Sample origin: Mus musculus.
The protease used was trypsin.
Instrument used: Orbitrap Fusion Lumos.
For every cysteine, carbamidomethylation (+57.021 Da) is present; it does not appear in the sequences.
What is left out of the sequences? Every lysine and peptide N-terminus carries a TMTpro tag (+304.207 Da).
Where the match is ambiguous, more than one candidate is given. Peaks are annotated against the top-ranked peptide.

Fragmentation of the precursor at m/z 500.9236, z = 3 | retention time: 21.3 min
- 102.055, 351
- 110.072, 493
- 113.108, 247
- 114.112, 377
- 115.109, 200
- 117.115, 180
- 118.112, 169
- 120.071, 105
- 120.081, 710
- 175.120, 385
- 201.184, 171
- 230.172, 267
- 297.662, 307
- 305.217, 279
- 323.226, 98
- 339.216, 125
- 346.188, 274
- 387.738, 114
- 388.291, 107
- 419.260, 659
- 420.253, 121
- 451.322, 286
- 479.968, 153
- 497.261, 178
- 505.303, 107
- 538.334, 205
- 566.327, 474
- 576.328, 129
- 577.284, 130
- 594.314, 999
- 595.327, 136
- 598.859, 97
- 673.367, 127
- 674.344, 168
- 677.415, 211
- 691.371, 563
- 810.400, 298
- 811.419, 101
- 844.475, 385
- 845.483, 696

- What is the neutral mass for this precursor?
  The expression (m/z − 1.00728) × 3 evaluates to 1499.749 Da.

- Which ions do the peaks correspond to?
  102.055 -> Imm-E | 110.072 -> Imm-H | 120.081 -> Imm-F | 175.120 -> y1+ | 297.662 -> y5++ | 305.217 -> cleaved tag | 346.188 -> y6++ | 419.260 -> b1+ | 497.261 -> y4+ | 538.334 -> a2+ | 566.327 -> b2+ | 577.284 -> y5-NH3+ | 594.314 -> y5+ | 674.344 -> y6-NH3+ | 691.371 -> y6+ | 810.400 -> b4+

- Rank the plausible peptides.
  NFEDPPNHAR, 0.99

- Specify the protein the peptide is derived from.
  DNA (cytosine-5)-methyltransferase 1 (Dnmt1, P13864), residues 1098 to 1107.

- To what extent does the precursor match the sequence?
  Against the calculated m/z of 500.9220, the error is +3.2 ppm.